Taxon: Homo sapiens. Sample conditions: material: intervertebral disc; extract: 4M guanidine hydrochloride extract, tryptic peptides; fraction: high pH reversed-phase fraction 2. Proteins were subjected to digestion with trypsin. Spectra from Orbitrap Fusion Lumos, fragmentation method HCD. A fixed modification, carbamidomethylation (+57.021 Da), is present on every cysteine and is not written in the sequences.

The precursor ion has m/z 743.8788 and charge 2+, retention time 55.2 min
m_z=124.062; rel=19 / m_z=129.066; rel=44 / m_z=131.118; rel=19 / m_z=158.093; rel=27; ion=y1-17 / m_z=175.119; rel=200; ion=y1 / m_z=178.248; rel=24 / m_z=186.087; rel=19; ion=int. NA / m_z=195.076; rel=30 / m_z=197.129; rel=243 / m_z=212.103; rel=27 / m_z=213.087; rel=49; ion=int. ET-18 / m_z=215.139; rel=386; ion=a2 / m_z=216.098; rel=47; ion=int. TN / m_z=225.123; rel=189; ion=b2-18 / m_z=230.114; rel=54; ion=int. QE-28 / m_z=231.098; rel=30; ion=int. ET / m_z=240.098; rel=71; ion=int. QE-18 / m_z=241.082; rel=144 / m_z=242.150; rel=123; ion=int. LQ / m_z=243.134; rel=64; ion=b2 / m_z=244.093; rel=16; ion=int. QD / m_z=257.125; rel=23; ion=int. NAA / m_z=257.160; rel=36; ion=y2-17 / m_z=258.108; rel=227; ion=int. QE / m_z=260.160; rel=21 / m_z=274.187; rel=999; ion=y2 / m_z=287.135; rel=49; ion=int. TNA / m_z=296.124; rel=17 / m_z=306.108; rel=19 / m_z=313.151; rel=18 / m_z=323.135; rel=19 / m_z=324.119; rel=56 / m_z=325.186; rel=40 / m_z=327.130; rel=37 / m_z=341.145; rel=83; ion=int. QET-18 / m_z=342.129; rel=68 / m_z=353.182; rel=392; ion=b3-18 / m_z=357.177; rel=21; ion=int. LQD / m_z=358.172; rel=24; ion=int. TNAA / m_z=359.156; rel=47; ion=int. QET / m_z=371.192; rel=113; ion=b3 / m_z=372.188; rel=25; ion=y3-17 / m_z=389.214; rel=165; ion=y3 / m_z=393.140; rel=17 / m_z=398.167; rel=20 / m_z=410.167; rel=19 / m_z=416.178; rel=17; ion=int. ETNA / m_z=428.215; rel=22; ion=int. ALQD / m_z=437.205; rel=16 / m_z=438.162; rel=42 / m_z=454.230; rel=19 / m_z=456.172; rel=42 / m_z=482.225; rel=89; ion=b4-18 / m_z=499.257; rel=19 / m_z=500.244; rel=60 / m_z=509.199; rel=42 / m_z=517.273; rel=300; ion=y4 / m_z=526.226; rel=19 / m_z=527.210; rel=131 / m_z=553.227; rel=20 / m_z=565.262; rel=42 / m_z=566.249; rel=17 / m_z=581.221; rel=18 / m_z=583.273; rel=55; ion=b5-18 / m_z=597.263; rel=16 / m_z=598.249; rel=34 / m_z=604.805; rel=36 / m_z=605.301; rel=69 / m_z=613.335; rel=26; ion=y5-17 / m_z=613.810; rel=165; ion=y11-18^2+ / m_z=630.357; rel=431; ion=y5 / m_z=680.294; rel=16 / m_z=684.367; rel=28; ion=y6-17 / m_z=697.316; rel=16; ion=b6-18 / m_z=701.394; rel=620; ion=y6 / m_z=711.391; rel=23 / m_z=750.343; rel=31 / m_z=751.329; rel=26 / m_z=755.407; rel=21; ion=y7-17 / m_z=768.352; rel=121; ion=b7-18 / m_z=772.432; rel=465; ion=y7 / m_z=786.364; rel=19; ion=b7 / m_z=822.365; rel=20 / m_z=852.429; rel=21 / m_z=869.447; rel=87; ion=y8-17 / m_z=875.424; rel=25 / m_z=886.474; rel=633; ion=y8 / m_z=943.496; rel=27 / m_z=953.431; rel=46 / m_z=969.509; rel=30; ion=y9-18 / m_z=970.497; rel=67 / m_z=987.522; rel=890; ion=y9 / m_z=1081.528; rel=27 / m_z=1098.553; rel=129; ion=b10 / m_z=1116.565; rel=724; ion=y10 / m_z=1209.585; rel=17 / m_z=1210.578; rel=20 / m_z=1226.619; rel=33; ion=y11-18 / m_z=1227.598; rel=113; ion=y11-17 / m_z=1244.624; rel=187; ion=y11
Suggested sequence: ELQETNAALQDVR [secure, 99%]
PTMs: none
Chemical formula: C61H103N19O24
Error: +0.5 ppm
Intensity explained: 82%
Bonds covered: 11 of 12
Organism: Homo sapiens